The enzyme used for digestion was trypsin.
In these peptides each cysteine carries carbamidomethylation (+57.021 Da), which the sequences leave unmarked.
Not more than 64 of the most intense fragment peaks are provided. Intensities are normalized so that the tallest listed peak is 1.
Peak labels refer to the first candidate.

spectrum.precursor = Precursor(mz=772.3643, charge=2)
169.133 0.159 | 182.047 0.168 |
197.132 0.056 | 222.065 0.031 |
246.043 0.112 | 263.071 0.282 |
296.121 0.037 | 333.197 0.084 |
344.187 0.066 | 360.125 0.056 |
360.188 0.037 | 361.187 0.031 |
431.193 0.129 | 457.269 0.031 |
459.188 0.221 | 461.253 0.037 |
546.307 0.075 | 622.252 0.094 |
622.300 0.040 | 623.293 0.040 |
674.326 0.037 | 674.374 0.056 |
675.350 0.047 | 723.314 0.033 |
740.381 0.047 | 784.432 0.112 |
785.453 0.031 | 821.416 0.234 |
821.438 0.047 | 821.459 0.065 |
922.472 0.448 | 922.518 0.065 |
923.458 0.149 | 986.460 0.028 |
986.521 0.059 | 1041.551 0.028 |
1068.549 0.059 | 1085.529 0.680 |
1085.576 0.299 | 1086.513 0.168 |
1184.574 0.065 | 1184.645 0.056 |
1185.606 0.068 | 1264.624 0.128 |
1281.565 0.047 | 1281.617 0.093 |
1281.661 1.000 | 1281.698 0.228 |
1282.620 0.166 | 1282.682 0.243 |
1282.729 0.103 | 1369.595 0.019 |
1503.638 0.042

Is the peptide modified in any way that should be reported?
Yes, report oxidation on M2.

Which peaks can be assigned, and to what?
263.071 is b2, 296.121 is b3-CH4SO, 360.125 is b3, 360.188 is internal PVY, 431.193 is a4, 459.188 is b4, 546.307 is y5, 622.252 is b5, 723.314 is b6, 821.416 is y7, 922.472 is y8, 1085.529 is y9, 1264.624 is y11-NH3, 1281.661 is y11, 1369.595 is b12

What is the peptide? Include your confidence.
DM[Oxidation]PVYTFQNVTGR, probability 99%

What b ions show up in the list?
b2, b3, b4, b5, b6 and b12.